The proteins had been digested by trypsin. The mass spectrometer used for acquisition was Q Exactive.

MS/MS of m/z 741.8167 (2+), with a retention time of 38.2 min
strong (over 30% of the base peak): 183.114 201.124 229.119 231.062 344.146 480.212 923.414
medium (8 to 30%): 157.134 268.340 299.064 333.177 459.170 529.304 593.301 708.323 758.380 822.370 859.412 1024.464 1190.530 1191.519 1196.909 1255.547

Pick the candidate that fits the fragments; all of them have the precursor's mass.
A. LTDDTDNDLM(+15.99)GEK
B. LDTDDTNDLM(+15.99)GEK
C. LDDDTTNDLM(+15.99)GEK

Candidate C.

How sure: confident
Explained peaks:
* 201.124 = a2
* 229.119 = b2
* 231.062 = DD internal
* 333.177 = y3
* 344.146 = b3
* 459.170 = b4
* 480.212 = y4
* 593.301 = y5
* 708.323 = y6
* 822.370 = y7
* 859.412 = y8-CH4SO
* 923.414 = y8
* 1024.464 = y9